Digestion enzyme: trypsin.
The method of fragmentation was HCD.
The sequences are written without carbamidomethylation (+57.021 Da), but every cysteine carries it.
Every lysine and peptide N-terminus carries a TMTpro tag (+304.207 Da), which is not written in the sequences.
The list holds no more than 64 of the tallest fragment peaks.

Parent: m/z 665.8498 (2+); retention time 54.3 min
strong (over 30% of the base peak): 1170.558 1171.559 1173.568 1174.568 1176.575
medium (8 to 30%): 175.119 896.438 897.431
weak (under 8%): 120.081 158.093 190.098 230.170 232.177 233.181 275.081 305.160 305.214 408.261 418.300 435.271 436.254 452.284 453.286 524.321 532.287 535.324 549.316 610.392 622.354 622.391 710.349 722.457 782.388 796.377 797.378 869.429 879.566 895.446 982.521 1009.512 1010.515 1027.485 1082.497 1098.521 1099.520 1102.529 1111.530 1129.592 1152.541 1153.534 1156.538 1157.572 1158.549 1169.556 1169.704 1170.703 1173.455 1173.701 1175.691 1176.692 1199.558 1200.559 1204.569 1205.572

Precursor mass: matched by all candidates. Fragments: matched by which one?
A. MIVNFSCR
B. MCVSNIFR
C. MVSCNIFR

Answer: C
Ion matches (b and y): 3 for A, 8 for B and 10 for C.

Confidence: almost certain
Assignments: y1 = 175.119; y3 = 435.271; y4 = 549.316; y6 = 796.377; y7 = 895.446; b1 = 436.254; b2 = 535.324; b3 = 622.354; b4 = 782.388; b6 = 1009.512; y1-NH3 = 158.093; y2-NH3 = 305.160; y4-NH3 = 532.287; a1 = 408.261; Imm-F = 120.081; whole tag = 305.214